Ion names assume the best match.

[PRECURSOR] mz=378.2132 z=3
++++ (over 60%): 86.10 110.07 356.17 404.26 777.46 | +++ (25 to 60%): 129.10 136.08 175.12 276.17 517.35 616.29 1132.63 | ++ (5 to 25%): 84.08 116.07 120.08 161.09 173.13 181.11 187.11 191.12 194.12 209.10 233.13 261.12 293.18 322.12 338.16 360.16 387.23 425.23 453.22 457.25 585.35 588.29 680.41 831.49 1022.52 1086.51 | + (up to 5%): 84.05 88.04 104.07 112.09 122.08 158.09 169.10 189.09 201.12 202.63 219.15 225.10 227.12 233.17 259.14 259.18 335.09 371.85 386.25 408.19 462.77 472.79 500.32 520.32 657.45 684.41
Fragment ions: y1 +R 175.12; y2 +T 276.17; y3 +K 404.26; y3++ 202.63; y4 +I 517.35; y4++ 259.18; y5 +Y 680.41; y6 +P 777.46; y7++ +F 462.77; b2 +HA 209.10; b3 +F 356.17; b4 +P 453.22; b4++ 227.12; b5 +Y 616.29; y1-NH3 158.09; y2-NH3 259.14; y3-H2O 386.25; y3-NH3 387.23; y3-NH3++ 194.12; y4-NH3 500.32; b3-H2O 338.16; a2 181.11; a4 425.23; a5 588.29; precursor 1132.63; PY-CO internal 233.13; PY internal 261.12; FPY internal 408.19; Imm-K-NH3 84.08; Imm-L/I 86.10; Imm-H 110.07; Imm-R-NH3 112.09; Imm-F 120.08; Imm-Y 136.08
Rank 1: HAFPYIKTR
Est. probability: 99%
Modifications: none
Error: -1.0 ppm
Explained intensity: 79%
Observed mass: 1131.618 Da

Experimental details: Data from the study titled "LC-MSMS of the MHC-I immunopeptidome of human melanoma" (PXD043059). The sample derives from Homo sapiens. The sample: extract: MHC class I immunoprecipitated peptides. The spectra come from peptides that were not subjected to protease digestion. Instrument of acquisition: orbitrap.